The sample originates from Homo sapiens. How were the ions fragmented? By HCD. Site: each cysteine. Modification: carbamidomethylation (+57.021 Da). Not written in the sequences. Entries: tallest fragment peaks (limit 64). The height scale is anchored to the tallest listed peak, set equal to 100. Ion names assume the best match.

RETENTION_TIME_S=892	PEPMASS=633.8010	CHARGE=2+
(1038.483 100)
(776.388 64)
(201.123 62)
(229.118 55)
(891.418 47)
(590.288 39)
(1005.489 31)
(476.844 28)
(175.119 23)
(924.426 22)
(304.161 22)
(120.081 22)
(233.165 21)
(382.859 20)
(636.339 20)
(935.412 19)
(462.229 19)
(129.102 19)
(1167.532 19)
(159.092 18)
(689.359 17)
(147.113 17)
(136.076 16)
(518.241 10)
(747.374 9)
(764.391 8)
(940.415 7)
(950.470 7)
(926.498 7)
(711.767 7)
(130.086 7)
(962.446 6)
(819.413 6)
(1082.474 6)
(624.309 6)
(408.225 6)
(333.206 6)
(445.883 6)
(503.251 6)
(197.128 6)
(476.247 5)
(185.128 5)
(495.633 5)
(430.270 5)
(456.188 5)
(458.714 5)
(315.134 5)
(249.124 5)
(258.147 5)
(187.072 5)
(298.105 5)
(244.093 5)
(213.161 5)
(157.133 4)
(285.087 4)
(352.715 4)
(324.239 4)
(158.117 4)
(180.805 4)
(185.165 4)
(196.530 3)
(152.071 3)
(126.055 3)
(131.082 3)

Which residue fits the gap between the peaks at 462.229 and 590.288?
The match is glutamine (Q): gap 128.059, residue mass 128.059.

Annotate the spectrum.
175.119 (y1 +R), 304.161 (y2 +Q[Deamidated]), 462.229 (y4 +SA), 590.288 (y5 +Q), 689.359 (y6 +V), 776.388 (y7 +S), 891.418 (y8 +D), 1038.483 (y9 +F), 1167.532 (y10 +E), 229.118 (b2 +VE), 201.123 (a2), 120.081 (Imm-F)

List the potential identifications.
VEFDSVQSAQ[Deamidated]R
Chance of being right: 99%

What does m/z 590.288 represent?
At m/z 590.288 the ion is y5, which denotes the last 5 residues (QSAQR), charge 1+.

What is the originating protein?
Heterogeneous nuclear ribonucleoprotein L (HNRNPL, P14866), residues 236 to 246.

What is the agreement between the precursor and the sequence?
The calculated m/z is 633.8017, so the error is -1.1 ppm.